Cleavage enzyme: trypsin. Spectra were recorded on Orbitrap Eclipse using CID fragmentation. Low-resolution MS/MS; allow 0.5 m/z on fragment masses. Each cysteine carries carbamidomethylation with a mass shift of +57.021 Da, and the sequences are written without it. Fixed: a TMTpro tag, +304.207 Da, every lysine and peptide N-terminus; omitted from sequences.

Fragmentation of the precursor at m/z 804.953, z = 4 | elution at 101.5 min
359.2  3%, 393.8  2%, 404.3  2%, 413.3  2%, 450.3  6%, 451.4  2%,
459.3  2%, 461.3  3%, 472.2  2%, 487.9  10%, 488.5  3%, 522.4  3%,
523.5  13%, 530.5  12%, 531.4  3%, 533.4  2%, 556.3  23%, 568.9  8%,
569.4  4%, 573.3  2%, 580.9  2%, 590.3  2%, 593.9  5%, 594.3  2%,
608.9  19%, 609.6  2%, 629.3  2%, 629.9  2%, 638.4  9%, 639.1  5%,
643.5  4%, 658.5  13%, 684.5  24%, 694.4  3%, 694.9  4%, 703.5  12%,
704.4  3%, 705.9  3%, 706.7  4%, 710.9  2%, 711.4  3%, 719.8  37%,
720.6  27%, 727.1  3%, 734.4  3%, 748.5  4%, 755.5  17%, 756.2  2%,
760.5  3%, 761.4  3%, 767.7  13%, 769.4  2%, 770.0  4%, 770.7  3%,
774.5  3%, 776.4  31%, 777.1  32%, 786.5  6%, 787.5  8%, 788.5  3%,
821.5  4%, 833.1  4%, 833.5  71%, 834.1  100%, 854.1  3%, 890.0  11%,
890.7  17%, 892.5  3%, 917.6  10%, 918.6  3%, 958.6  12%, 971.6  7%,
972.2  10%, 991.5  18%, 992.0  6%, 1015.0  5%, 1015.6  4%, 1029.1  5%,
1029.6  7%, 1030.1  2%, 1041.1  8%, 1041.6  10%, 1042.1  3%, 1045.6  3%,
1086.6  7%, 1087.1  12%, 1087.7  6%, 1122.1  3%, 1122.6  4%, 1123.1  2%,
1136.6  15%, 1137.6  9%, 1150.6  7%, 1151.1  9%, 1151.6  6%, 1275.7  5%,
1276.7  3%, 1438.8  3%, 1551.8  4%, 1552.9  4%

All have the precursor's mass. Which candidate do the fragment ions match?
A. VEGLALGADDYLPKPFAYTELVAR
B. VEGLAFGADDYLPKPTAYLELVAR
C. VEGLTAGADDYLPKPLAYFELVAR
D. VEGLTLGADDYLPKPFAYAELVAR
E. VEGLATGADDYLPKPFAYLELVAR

VEGLTLGADDYLPKPFAYAELVAR (D). b and y ions matched to peaks: 11 for A, 6 for B, 6 for C, 27 for D and 6 for E.

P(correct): 99%
Explained peaks: y6+ 658.5; y7+ +Y 821.5; y8+ +A 892.5; y10+ +PF 1136.6; y12++ +PK 833.5; y12+++ 556.3; y13++ +L 890.0; y14++ +Y 971.6; y16++ +DD 1086.6; y17++ +A 1122.1; y18++ +G 1151.1; b1+ +V 404.3; b2+ +E 533.4; b3+ +G 590.3; b4+ +L 703.5; b6+ +TL 917.6; b7++ +G 487.9; b8+ +A 1045.6; b8++ 523.5; b10+ +DD 1275.7; b10++ 638.4; b11+ +Y 1438.8; b11++ 719.8; b12+ +L 1551.8; b12++ 776.4; b14++ +PK 1041.1; b5-H2O+ 786.5; b12-H2O++ or y18+++ 767.7; b4+ isotope 704.4; b6+ isotope 918.6; y10+ isotope 1137.6; b10+ isotope 1276.7; b12+ isotope 1552.9